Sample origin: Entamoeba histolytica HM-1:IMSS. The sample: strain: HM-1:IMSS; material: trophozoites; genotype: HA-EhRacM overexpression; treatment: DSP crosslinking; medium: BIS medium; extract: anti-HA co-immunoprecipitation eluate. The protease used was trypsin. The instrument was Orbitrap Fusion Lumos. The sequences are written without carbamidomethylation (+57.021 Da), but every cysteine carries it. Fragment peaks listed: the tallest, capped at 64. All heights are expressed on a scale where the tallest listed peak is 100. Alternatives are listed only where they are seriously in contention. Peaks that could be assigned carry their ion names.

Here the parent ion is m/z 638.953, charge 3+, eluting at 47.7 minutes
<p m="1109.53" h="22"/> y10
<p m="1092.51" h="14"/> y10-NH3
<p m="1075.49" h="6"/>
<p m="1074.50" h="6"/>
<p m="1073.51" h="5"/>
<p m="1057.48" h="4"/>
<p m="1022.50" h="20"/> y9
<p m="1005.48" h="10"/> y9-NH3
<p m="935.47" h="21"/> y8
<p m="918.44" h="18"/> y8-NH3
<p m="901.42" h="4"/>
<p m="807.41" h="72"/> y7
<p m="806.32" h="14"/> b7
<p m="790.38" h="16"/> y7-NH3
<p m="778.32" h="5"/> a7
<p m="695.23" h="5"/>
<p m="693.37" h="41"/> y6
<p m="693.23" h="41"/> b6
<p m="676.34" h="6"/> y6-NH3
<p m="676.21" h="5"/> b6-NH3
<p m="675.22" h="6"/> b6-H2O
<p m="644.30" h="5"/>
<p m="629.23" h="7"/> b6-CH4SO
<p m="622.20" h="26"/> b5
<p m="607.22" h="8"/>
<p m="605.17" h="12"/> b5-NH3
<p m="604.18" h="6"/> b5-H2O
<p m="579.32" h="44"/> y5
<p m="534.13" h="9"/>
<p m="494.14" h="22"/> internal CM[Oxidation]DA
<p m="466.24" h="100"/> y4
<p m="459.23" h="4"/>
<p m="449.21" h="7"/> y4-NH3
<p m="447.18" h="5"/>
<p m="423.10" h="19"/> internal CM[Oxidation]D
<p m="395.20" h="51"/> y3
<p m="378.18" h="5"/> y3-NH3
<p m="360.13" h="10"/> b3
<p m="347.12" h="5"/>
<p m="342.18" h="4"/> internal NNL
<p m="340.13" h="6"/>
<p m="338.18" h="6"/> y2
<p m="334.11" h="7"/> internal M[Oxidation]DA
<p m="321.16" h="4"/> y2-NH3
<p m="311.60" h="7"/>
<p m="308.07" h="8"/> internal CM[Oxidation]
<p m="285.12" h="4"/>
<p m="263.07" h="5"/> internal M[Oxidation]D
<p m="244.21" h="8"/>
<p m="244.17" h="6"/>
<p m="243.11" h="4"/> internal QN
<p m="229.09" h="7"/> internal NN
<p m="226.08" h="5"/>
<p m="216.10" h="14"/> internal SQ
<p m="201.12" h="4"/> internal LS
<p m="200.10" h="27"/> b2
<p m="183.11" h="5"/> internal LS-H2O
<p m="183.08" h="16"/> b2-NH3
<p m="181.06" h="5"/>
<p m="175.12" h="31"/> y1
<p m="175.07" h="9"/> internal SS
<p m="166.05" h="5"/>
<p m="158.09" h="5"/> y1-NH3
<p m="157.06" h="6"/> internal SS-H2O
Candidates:
- AQCM[Oxidation]DALSSQNNLAGYR [secure]
Chemical formula: C76H123N25O29S2; Monoisotopic mass: 1913.8360 Da; Backbone bonds with an ion: 14 of 16